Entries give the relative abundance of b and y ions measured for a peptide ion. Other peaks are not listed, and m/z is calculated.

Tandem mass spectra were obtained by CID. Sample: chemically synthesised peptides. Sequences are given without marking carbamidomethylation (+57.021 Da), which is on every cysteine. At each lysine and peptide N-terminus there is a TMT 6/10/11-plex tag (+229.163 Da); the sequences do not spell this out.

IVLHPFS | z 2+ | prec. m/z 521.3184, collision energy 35
- peak 253.118 / 0.03 y2
- peak 343.254 / 0.02 b1
- peak 346.736 / 0.21 b4++
- peak 350.171 / 0.44 y3
- peak 395.263 / 0.09 b5++
- peak 442.323 / 0.05 b2
- peak 468.797 / 0.39 b6++
- peak 487.230 / 0.04 y4
- peak 555.407 / 0.19 b3
- peak 692.466 / 1.00 b4
- peak 699.382 / 0.02 y6

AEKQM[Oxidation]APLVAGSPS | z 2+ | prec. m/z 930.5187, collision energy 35
- peak 301.207 / 0.01 b1
- peak 418.193 / 0.02 y5
- peak 430.250 / 0.03 b2
- peak 517.262 / 0.01 y6
- peak 615.849 / 0.04 b7++
- peak 672.391 / 0.32 b8++
- peak 721.926 / 0.65 b9++
- peak 727.398 / 0.07 y8
- peak 757.444 / 0.38 b10++
- peak 785.955 / 0.29 b11++
- peak 787.508 / 0.04 b3
- peak 798.436 / 0.05 y9
- peak 829.471 / 1.00 b12++
- peak 877.997 / 0.19 b13++
- peak 915.566 / 0.03 b4
- peak 1062.602 / 0.04 b5
- peak 1133.639 / 0.15 b6
- peak 1343.776 / 0.04 b8
- peak 1430.787 / 0.01 y12
- peak 1442.844 / 0.05 b9
- peak 1513.881 / 0.01 b10
- peak 1570.903 / 0.01 b11
- peak 1657.935 / 0.03 b12

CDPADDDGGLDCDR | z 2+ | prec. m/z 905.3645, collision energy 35
- peak 390.201 / 0.11 b1
- peak 450.177 / 0.24 y3
- peak 505.228 / 1.00 b2
- peak 565.203 / 0.02 y4
- peak 673.318 / 0.03 b4
- peak 678.288 / 0.01 y5
- peak 735.309 / 0.02 y6
- peak 788.345 / 0.42 b5
- peak 792.331 / 0.83 y7
- peak 907.357 / 0.06 y8
- peak 1018.398 / 0.52 b7
- peak 1022.384 / 0.33 y9
- peak 1075.420 / 0.02 b8
- peak 1132.441 / 0.03 b9
- peak 1137.411 / 0.02 y10
- peak 1245.526 / 0.04 b10
- peak 1305.501 / 0.75 y12
- peak 1360.552 / 0.17 b11
- peak 1420.528 / 0.03 y13
- peak 1635.610 / 0.07 b13

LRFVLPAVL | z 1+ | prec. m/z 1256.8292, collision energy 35
- peak 499.355 / 0.15 b2
- peak 646.424 / 0.10 b3
- peak 745.492 / 0.21 b4
- peak 858.576 / 0.43 b5
- peak 914.582 / 0.10 y8
- peak 955.629 / 0.03 b6
- peak 1026.666 / 0.33 b7
- peak 1125.735 / 1.00 b8

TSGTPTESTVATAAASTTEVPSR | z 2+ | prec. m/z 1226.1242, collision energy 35
- peak 359.204 / 0.10 y3
- peak 418.250 / 0.06 b2
- peak 458.272 / 0.31 y4
- peak 475.271 / 0.13 b3
- peak 576.319 / 0.49 b4
- peak 587.315 / 0.08 y5
- peak 595.804 / 0.01 y12++
- peak 673.372 / 0.02 b5
- peak 688.362 / 0.10 y6
- peak 774.419 / 0.12 b6
- peak 789.410 / 0.09 y7
- peak 876.442 / 0.27 y8
- peak 903.462 / 0.42 b7
- peak 947.479 / 0.34 y9
- peak 990.494 / 0.17 b8
- peak 1018.516 / 0.47 y10
- peak 1061.019 / 0.01 y22++
- peak 1089.553 / 0.42 y11
- peak 1091.542 / 0.24 b9
- peak 1190.610 / 0.76 b10
- peak 1261.647 / 1.00 b11
- peak 1360.707 / 0.23 y14
- peak 1362.695 / 0.20 b12
- peak 1433.732 / 0.17 b13
- peak 1461.754 / 0.23 y15
- peak 1504.769 / 0.31 b14
- peak 1548.786 / 0.52 y16
- peak 1575.806 / 0.17 b15
- peak 1662.838 / 0.05 b16
- peak 1677.829 / 0.12 y17
- peak 1763.886 / 0.04 b17
- peak 1778.877 / 0.05 y18
- peak 1864.934 / 0.01 b18
- peak 1875.929 / 0.78 y19
- peak 1976.977 / 0.08 y20
- peak 1993.976 / 0.16 b19